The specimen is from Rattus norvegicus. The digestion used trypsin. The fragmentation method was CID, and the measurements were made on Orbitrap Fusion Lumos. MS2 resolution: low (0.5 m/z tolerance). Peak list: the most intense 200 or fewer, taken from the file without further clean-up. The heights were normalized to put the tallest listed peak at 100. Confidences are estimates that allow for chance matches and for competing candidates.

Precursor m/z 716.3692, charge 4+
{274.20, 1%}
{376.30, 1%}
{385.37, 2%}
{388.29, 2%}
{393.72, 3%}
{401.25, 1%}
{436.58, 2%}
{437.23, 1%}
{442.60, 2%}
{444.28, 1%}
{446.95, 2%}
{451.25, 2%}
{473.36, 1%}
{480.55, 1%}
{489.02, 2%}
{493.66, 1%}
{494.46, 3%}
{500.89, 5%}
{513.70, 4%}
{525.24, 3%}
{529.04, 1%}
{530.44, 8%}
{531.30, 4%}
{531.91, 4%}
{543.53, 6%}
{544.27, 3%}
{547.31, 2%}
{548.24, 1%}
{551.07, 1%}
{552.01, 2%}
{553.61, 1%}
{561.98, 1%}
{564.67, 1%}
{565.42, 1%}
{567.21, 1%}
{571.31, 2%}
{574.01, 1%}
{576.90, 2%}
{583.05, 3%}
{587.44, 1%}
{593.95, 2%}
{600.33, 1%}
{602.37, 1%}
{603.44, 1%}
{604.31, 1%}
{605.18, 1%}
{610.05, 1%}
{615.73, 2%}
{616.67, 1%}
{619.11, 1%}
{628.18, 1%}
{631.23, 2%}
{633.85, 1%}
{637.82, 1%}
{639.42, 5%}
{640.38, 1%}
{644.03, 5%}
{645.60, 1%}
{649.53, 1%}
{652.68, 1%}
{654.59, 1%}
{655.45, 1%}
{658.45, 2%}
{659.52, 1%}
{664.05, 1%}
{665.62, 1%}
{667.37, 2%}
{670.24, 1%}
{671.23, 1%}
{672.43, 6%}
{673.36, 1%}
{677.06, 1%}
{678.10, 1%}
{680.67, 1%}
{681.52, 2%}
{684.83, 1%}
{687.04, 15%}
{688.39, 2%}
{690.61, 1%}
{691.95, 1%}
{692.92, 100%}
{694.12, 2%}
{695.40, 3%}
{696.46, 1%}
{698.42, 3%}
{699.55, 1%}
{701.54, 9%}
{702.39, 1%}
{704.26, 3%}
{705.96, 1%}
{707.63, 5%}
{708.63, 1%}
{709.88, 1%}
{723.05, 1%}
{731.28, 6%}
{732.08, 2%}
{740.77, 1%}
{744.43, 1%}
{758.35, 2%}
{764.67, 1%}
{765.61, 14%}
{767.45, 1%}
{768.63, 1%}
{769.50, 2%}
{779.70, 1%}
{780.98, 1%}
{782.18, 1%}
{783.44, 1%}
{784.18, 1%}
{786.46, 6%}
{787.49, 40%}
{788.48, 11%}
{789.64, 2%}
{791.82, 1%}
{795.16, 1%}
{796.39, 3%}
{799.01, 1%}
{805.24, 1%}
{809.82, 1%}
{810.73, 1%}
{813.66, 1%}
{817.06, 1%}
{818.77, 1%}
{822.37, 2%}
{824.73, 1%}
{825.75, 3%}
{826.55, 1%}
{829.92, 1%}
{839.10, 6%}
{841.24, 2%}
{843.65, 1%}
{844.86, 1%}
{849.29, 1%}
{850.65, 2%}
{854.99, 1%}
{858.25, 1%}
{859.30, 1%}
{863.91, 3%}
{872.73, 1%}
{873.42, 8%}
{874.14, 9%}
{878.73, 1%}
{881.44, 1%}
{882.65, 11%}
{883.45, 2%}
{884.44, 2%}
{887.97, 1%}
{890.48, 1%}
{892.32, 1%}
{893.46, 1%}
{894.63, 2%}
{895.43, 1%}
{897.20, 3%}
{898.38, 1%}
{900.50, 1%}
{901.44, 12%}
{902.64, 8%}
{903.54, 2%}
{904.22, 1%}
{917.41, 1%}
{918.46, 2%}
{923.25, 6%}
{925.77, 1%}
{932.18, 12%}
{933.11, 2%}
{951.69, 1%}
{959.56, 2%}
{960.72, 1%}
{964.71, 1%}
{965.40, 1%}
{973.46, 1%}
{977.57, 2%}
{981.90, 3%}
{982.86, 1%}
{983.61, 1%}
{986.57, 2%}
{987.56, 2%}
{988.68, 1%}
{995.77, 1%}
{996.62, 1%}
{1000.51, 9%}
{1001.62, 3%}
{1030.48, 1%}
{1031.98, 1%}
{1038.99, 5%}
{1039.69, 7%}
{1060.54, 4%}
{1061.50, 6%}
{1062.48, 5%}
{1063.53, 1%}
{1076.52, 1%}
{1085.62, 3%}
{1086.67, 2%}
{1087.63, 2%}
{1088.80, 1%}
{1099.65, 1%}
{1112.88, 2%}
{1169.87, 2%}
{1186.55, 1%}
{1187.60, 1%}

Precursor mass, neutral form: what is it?
Neutral mass: 2861.448 Da; formula: (m/z − 1.00728) × 4.

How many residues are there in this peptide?
22 residues in total.

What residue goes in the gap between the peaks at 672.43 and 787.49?
Peak-to-peak difference 115.06; matches aspartate (D), residue mass 115.03.

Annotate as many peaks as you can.
388.29 [y3] | 525.24 [y4] | 639.42 [y5] | 640.38 [y5 iso1] | 667.37 [y11^2] | 672.43 [b4] | 673.36 [b4 iso1] | 687.04 [y17-H2O^3 or y17-NH3^3] | 692.92 [y17^3] | 701.54 [b10^2] | 765.61 [b11^2] | 786.46 [y6] | 787.49 [b5] | 788.48 [b5 iso1] | 873.42 [b13-H2O^2] | 882.65 [b13^2] | 901.44 [y7] | 932.18 [b14^2] | 1000.51 [y8] | 1001.62 [y8 iso1]

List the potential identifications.
(tmt)-TILDDLRTEDQFSVVDFNHNVR 99%

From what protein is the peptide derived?
Inter-alpha-trypsin inhibitor heavy chain 2 (Itih2, A0A8I5ZVC4), residues 339 to 360.

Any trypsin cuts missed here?
1, on the C-terminal side of R7.

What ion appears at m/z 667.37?
The ion y11^2 gives the peak at m/z 667.37; it corresponds to the last 11 residues (FSVVDFNHNVR), charge 2+.

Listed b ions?
b4, b5, b10, b11, b13 and b14.